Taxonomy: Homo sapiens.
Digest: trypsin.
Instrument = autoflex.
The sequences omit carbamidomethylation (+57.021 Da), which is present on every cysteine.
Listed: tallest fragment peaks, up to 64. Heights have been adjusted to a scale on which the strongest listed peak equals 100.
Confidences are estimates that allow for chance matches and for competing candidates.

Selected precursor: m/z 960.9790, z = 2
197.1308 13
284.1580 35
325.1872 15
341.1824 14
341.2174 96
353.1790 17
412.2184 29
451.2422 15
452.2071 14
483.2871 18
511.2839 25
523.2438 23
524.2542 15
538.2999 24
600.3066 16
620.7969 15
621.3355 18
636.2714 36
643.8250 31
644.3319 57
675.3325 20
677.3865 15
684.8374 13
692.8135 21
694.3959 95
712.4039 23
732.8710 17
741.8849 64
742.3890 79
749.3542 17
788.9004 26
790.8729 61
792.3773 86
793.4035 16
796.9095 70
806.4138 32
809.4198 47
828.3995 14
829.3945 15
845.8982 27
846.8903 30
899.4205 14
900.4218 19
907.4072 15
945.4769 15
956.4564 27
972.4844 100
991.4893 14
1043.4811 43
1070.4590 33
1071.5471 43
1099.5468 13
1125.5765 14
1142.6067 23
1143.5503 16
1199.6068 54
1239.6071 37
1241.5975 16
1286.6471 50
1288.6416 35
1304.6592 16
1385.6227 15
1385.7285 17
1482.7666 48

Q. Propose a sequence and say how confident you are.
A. IVQPVSGAVYDRPGAS[Phospho]PK
Match confidence: 99%
Other contenders: none close

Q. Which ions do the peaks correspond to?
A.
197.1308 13 unknown
284.1580 35 int. PVS
325.1872 15 int. VQP
341.1824 14 int. PVSG
341.2174 96 b3
353.1790 17 unknown
412.2184 29 int. QPVS
451.2422 15 unknown
452.2071 14 unknown
483.2871 18 unknown
511.2839 25 int. PVSGAV
523.2438 23 unknown
524.2542 15 unknown
538.2999 24 y6-H3PO4
600.3066 16 y12-H3PO4++
620.7969 15 y11++
621.3355 18 unknown
636.2714 36 y6
643.8250 31 y13-H3PO4++
644.3319 57 unknown
675.3325 20 unknown
677.3865 15 unknown
684.8374 13 unknown
692.8135 21 y13++
694.3959 95 y7-H3PO4
712.4039 23 unknown
732.8710 17 unknown
741.8849 64 y15-H3PO4++
742.3890 79 y15-H3PO4++ 13C
749.3542 17 unknown
788.9004 26 unknown
790.8729 61 y15++
792.3773 86 y7
793.4035 16 unknown
796.9095 70 unknown
806.4138 32 unknown
809.4198 47 y8-H3PO4
828.3995 14 unknown
829.3945 15 unknown
845.8982 27 y16-H2O++
846.8903 30 unknown
899.4205 14 unknown
900.4218 19 unknown
907.4072 15 y8
945.4769 15 unknown
956.4564 27 unknown
972.4844 100 y9-H3PO4
991.4893 14 unknown
1043.4811 43 unknown
1070.4590 33 y9
1071.5471 43 y10-H3PO4
1099.5468 13 unknown
1125.5765 14 unknown
1142.6067 23 y11-H3PO4
1143.5503 16 unknown
1199.6068 54 y12-H3PO4
1239.6071 37 unknown
1241.5975 16 unknown
1286.6471 50 y13-H3PO4
1288.6416 35 unknown
1304.6592 16 unknown
1385.6227 15 unknown
1385.7285 17 y14-H3PO4
1482.7666 48 y15-H3PO4

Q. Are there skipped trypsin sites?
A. Count: 0.

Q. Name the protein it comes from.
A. Nuclear pore complex protein Nup160 (NUP160, Q12769), residues 1142 to 1159.

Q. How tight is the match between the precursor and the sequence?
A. A theoretical m/z of 960.9826 puts the error at -3.7 ppm.

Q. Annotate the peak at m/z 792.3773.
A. The signal at m/z 792.3773 is annotated y7: the last 7 residues (RPGASPK), charge 1+.